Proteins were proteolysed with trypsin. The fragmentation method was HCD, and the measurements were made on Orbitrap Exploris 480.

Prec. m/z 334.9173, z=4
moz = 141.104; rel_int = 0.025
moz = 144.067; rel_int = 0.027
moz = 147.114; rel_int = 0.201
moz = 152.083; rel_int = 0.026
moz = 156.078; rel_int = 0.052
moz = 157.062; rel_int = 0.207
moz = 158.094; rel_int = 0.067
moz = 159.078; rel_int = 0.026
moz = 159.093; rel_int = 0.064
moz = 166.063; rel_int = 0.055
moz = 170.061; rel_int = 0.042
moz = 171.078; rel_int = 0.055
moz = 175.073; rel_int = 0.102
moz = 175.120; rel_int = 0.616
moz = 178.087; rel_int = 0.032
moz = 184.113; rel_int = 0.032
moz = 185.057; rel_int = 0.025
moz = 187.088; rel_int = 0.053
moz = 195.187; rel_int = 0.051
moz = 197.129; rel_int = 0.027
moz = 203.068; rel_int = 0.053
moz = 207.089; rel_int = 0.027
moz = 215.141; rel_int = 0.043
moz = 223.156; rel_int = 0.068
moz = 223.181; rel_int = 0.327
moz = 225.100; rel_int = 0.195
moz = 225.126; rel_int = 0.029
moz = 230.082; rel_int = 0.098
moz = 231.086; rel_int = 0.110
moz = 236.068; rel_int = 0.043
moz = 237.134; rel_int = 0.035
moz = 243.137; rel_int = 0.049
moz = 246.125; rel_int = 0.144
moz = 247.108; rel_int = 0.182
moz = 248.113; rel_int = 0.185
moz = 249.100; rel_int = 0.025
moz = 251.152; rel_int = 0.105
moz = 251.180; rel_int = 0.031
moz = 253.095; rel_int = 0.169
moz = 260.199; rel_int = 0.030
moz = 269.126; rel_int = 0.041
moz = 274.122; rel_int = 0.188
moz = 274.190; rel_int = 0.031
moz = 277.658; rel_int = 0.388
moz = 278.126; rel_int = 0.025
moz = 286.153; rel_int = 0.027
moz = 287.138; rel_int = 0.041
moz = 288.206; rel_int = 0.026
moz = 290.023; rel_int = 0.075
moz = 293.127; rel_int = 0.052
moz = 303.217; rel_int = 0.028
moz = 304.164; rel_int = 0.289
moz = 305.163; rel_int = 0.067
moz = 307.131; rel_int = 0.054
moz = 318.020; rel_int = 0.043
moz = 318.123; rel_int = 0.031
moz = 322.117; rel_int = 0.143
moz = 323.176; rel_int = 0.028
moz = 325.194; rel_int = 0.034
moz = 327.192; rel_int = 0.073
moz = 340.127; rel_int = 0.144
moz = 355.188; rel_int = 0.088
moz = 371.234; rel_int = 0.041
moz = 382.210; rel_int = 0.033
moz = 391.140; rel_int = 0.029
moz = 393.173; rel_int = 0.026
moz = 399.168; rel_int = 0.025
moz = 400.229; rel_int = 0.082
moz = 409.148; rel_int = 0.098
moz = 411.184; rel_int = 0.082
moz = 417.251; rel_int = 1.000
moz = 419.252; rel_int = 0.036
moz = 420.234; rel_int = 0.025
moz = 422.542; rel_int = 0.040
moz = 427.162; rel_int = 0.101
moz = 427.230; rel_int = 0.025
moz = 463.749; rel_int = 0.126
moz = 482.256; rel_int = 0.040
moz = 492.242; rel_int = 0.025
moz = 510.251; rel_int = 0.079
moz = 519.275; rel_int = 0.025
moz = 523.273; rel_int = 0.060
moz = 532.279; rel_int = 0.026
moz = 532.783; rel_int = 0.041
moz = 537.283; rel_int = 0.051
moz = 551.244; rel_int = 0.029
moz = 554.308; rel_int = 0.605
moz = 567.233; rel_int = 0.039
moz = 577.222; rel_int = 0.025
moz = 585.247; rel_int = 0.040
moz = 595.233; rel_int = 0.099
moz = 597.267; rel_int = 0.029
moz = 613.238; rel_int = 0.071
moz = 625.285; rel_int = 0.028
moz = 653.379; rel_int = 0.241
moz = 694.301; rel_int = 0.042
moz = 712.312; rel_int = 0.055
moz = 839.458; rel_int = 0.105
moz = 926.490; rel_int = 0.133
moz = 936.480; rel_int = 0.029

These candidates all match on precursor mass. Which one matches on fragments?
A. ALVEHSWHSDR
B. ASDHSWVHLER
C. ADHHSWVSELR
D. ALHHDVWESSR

Which one? B, ASDHSWVHLER. How many b and y ions does each candidate match? 2 for A, 15 for B, 4 for C and 2 for D.

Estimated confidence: 0.99
Identified fragments: [(417.251, "y3"), (175.120, "y1"), (554.308, "y4"), (277.658, "y4^2"), (304.164, "y2"), (653.379, "y5"), (225.100, "HS internal"), (274.122, "SW internal"), (253.095, "DH internal"), (246.125, "SW-CO internal"), (340.127, "SDH internal"), (322.117, "SDH-H2O internal"), (926.490, "y7"), (463.749, "y7^2"), (839.458, "y6"), (251.152, "HL internal"), (175.073, "SD-CO internal"), (427.162, "SDHS internal"), (355.188, "y8^3"), (411.184, "HSW internal"), (510.251, "HSWV internal"), (327.192, "y5^2"), (223.156, "HL-CO internal"), (158.094, "y1-NH3"), (159.093, "imm(W)"), (523.273, "y8-H2O^2"), (203.068, "SD internal"), (537.283, "y4-NH3"), (243.137, "LE internal"), (215.141, "LE-CO internal"), (287.138, "y2-NH3"), (422.542, "y10^3"), (237.134, "VH internal"), (225.126, "LE-H2O internal"), (286.153, "y2-H2O"), (207.089, "HS-H2O internal"), (532.279, "y8^2"), (159.078, "b2"), (393.173, "HSW-H2O internal"), (185.057, "SD-H2O internal"), (420.234, "y6^2")]